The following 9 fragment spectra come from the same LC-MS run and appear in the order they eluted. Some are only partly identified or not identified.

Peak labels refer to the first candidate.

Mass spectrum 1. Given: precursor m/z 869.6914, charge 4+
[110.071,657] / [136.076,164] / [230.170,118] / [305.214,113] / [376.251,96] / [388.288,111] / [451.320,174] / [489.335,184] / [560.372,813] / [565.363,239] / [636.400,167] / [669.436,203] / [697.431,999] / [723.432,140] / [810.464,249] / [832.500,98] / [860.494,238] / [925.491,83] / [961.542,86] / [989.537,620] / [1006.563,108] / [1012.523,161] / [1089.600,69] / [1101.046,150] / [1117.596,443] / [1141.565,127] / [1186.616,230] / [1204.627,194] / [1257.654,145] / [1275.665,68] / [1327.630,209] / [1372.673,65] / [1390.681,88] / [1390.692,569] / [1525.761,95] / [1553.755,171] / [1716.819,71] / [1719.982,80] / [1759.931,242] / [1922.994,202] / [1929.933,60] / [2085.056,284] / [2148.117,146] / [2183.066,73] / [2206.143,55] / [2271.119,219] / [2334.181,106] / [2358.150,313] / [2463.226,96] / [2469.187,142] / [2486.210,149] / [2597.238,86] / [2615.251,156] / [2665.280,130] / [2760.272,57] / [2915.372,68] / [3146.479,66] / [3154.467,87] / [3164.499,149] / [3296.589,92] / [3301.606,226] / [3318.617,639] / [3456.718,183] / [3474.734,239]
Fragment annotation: 110.071 imm. H | 136.076 imm. Y | 305.214 tag ion | 376.251 b1 | 451.320 y1 | 489.335 b2 | 560.372 b3 | 565.363 y2 | 636.400 y3 | 669.436 a4 | 697.431 b4 | 723.432 y4 | 810.464 y5 | 832.500 a5 | 860.494 b5 | 925.491 y6 | 961.542 a6 | 989.537 b6 | 1012.523 y7 | 1089.600 a7 | 1101.046 y14++ | 1117.596 b7 | 1141.565 y8 | 1186.616 b8-H2O | 1204.627 b8 | 1257.654 b9-H2O | 1275.665 b9 | 1327.630 y10 | 1372.673 b10-H2O | 1390.692 b10 | 1525.761 a11 | 1553.755 b11 | 1716.819 b12 | 1759.931 y11 | 1922.994 y12 | 2183.066 y14-H2O | 2206.143 b14 | 2469.187 y17-H2O
Proposed peptides:
1. (+304.21)-AIAHYEQSADYYK(+304.21)GEESN(+0.98)SSANK(+304.21) [99%]

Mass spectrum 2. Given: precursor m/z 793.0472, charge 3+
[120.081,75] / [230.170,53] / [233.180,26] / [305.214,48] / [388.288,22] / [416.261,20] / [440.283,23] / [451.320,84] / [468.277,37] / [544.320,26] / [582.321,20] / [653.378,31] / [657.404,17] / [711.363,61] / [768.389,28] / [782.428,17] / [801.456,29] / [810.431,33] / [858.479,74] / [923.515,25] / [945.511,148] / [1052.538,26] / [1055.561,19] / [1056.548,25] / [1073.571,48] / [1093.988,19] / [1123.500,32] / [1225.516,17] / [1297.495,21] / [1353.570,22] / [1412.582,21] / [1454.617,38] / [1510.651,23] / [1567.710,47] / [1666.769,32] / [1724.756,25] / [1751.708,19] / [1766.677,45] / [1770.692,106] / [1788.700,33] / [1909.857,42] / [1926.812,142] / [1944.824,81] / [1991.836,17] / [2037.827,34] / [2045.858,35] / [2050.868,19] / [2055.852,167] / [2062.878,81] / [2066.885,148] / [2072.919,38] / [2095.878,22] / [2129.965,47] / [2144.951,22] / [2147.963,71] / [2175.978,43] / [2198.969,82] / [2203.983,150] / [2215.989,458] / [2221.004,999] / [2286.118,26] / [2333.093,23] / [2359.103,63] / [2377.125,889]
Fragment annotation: 305.214 tag ion | 440.283 a1 | 451.320 y1 | 468.277 b1 | 582.321 b2 | 653.378 y3 | 711.363 b3 | 810.431 b4 | 923.515 b5 | 1225.516 y7 | 1353.570 y8 | 1454.617 y9 | 1567.710 y10 | 1666.769 y11 | 1724.756 b11 | 1909.857 y13 | 1926.812 b13 | 2377.125 precursor
Proposed peptides:
1. (+304.21)-YNEVLTQC(+57.02)C(+57.02)TESDK(+304.21) with a sodium ion in place of a proton (+21.982 Da); the site is not settled [40%]
2. something unlisted [60%]

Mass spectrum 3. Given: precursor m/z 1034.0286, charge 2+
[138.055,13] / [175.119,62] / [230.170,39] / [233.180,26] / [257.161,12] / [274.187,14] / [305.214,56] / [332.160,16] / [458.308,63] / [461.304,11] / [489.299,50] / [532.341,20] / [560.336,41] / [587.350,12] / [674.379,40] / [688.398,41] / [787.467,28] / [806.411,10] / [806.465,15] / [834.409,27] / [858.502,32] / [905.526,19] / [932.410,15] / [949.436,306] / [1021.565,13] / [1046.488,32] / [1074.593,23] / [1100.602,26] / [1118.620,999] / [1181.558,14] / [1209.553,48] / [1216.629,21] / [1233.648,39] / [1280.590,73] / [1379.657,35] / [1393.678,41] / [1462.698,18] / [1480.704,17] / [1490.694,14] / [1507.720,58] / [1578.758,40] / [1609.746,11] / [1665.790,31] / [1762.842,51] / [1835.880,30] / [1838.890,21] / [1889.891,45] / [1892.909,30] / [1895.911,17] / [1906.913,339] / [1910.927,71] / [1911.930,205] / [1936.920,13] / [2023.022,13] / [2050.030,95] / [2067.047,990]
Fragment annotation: 175.119 y1 | 257.161 y2-NH3 | 274.187 y2 | 305.214 tag ion | 332.160 int PYA | 458.308 y4 | 461.304 a2 | 489.299 b2 | 532.341 a3 | 560.336 b3 | 587.350 y5 | 674.379 b4 | 688.398 y6 | 787.467 y7 | 806.411 a5 | 834.409 b5 | 858.502 y8 | 932.410 b6-NH3 | 949.436 b6 | 1021.565 y9 | 1046.488 b7 | 1100.602 y10-H2O | 1118.620 y10 | 1181.558 a8 | 1209.553 b8 | 1216.629 y11-NH3 | 1233.648 y11 | 1280.590 b9 | 1379.657 b10 | 1393.678 y12 | 1462.698 b11-H2O | 1480.704 b11 | 1490.694 y13-NH3 | 1507.720 y13 | 1578.758 y14 | 1609.746 b12 | 1665.790 y15 | 2067.047 precursor
Proposed peptides:
1. (+304.21)-PSANC(+57.02)DPYAVTEAIVR [99%]

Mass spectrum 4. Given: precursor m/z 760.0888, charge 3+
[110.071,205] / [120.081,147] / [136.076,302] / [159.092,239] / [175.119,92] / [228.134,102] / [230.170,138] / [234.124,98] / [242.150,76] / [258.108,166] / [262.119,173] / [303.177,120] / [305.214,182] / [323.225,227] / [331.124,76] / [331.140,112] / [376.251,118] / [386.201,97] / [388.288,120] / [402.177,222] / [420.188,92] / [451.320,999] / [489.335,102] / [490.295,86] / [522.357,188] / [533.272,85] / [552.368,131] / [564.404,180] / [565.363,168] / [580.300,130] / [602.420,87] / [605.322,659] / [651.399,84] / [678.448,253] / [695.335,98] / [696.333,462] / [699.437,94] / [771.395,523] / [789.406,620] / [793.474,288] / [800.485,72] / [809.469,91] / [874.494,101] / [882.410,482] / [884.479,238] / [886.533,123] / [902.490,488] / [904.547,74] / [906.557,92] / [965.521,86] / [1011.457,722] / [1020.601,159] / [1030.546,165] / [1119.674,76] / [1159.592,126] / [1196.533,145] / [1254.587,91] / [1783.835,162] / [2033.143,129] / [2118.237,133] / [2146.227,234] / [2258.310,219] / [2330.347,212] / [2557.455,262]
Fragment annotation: 305.214 tag ion | 376.251 b1 | 451.320 y1 | 490.295 b2 | 564.404 y2 | 605.322 b3 | 678.448 y3 | 771.395 b5-H2O | 789.406 b5 | 793.474 y4 | 874.494 a6 | 884.479 b6-H2O | 902.490 b6 | 906.557 y5 | 1020.601 y6 | 1030.546 b7 | 1119.674 y7 | 1159.592 b8
Proposed peptides:
1. (+304.21)-ANDPSLQEVNLN(+0.98)NIK(+304.21) [98%]

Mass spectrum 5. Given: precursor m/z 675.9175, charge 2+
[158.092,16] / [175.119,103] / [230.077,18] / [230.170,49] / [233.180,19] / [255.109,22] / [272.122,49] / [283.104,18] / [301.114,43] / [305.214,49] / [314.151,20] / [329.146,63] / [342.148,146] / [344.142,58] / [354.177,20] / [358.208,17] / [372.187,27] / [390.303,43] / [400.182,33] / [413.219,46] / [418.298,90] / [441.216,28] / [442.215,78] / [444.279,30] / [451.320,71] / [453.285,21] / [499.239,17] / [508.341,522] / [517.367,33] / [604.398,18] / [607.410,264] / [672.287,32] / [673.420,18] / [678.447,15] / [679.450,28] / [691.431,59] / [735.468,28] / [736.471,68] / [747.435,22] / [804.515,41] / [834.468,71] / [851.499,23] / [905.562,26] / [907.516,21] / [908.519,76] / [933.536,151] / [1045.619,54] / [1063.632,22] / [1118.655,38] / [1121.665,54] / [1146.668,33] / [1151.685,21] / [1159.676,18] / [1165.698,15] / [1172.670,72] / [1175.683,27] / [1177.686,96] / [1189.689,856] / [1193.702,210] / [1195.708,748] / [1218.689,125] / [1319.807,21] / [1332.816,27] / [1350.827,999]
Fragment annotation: 158.092 y1-NH3 | 175.119 y1 | 305.214 tag ion | 358.208 y3-NH3 | 390.303 a1 | 418.298 b1 | 517.367 b2 | 604.398 b3 | 673.420 b4-H2O | 691.431 b4 | 747.435 y7 | 804.515 b5 | 834.468 y8 | 905.562 b6 | 933.536 y9 | 1045.619 b8-H2O | 1063.632 b8 | 1350.827 precursor
Proposed peptides:
1. (+304.21)-IVSSITASLR [90%]

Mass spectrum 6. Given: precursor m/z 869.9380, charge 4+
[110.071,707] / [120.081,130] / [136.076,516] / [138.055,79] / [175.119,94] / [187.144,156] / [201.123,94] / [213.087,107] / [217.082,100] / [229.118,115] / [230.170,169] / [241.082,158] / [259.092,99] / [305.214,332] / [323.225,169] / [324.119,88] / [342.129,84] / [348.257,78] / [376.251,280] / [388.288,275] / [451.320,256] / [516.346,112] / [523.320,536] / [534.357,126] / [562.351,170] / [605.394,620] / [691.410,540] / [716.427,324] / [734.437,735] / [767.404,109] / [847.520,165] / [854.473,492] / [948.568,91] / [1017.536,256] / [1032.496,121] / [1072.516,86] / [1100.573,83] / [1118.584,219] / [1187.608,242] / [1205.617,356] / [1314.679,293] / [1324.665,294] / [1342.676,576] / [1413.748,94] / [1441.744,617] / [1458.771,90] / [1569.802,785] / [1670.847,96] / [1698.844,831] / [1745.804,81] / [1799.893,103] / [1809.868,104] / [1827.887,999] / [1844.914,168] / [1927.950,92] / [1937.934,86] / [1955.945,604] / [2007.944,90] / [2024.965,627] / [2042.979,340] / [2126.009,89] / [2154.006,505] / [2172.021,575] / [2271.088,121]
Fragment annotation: 110.071 imm. H | 120.081 imm. F | 136.076 imm. Y | 201.123 int EV-CO | 217.082 int SE | 229.118 int EV | 241.082 int EE-H2O | 259.092 int EE | 305.214 tag ion | 348.257 a1 | 376.251 b1 | 451.320 y1 | 516.346 y2-H2O | 523.320 b2 | 534.357 y2 | 605.394 y3 | 691.410 b4 | 716.427 y4-H2O | 734.437 y4 | 847.520 y5 | 854.473 b5 | 948.568 y6 | 1017.536 b6 | 1100.573 b7-H2O | 1118.584 b7 | 1187.608 b8-H2O | 1205.617 b8 | 1314.679 a9 | 1324.665 b9-H2O | 1342.676 b9 | 1413.748 a10 | 1441.744 b10 | 1569.802 b11 | 1670.847 a12 | 1698.844 b12 | 1799.893 a13 | 1809.868 b13-H2O | 1827.887 b13 | 1927.950 a14 | 1937.934 b14-H2O | 1955.945 b14 | 2024.965 b15-H2O | 2042.979 b15 | 2154.006 b16-H2O | 2172.021 b16 | 2271.088 b17
Proposed peptides:
1. (+304.21)-AFPAYYTSHVQEEQSEVEETIEAT(-18.01)K(+304.21) [90%]

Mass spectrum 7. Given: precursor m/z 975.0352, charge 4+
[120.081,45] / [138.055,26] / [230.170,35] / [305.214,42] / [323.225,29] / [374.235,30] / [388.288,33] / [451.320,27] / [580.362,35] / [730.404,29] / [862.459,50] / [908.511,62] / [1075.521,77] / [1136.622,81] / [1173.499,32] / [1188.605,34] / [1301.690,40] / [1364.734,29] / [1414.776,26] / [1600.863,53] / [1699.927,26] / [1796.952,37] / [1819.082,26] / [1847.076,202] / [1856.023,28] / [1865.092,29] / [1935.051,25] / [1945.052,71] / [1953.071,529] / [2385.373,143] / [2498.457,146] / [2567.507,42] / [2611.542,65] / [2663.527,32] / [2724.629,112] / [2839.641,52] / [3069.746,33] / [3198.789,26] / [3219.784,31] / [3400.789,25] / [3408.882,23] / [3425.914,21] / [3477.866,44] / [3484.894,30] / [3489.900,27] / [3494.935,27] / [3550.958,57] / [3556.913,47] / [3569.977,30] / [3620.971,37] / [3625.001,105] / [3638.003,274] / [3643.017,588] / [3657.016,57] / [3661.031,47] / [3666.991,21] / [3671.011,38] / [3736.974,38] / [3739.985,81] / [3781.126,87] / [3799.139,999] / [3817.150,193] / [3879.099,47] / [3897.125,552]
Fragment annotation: none made
Proposed peptides: unassigned

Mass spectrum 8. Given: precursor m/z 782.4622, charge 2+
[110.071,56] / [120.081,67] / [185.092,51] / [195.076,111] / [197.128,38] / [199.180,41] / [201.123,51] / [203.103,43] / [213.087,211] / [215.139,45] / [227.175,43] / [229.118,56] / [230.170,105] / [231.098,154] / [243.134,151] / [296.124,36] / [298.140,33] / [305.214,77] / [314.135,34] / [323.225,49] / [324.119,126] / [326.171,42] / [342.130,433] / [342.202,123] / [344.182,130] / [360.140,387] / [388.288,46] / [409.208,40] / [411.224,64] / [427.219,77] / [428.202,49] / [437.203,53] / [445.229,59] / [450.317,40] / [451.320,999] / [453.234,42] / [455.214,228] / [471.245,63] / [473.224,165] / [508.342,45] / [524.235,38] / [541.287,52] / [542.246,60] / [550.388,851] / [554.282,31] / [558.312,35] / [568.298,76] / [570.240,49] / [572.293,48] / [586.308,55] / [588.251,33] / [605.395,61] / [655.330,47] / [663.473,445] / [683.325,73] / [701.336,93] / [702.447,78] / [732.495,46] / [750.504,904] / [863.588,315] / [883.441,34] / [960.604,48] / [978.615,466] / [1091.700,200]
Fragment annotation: 199.180 int LL-CO | 201.123 int LS | 203.103 a2 | 213.087 b2-H2O | 215.139 int EL-CO | 227.175 int LL | 229.118 int LD | 231.098 b2 | 243.134 int EL | 305.214 tag ion | 326.171 int TEL-H2O | 342.130 b3-H2O | 342.202 int LLD | 344.182 int TEL | 360.140 b3 | 445.229 a4 | 451.320 y1 | 455.214 b4-H2O | 471.245 int ELLD | 473.224 b4 | 550.388 y2 | 558.312 a5 | 568.298 b5-H2O | 586.308 b5 | 663.473 y3 | 683.325 b6-H2O | 701.336 b6 | 732.495 y4-H2O | 750.504 y4 | 863.588 y5 | 883.441 b8-H2O | 960.604 y6-H2O | 978.615 y6 | 1091.700 y7
Proposed peptides:
1. ETELLDLSLVK(+304.21) [99%]

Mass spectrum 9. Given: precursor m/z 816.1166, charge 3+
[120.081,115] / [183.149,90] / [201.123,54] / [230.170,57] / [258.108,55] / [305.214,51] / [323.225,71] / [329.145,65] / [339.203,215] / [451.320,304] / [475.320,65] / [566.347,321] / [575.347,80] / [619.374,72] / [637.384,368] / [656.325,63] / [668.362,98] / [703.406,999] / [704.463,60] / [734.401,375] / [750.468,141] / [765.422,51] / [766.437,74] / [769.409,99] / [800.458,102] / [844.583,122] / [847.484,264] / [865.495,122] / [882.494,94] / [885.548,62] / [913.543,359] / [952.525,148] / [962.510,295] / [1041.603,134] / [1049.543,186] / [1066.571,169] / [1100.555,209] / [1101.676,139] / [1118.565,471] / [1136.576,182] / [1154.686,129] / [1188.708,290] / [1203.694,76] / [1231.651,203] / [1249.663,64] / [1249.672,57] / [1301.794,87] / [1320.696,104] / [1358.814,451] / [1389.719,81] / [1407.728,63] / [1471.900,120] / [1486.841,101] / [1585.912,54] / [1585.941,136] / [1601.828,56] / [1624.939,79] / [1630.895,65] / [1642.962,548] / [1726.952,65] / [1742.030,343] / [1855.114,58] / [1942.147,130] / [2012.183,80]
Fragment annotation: 258.108 b2 | 305.214 tag ion | 329.145 b3 | 451.320 y1 | 566.347 y2 | 619.374 y3-H2O | 637.384 y3 | 656.325 b6 | 750.468 y4 | 769.409 b7 | 847.484 y5-H2O | 865.495 y5 | 882.494 b8 | 952.525 y6 | 1049.543 y7-NH3 | 1066.571 y7 | 1249.672 b12-H2O
Proposed peptides:
1. QEAIDVLLLGNTLNSDLADK(+304.21) [99%]

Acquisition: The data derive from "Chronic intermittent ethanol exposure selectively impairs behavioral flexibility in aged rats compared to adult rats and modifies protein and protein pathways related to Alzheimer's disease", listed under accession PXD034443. The biological source of the sample is Rattus norvegicus. The sample: material: hippocampus; time: young adult (8 weeks old at start); tmt mix: ethanol gavage and water gavage rats; fraction: 19. Digestion of the proteins employed trypsin. Recorded on Q Exactive HF.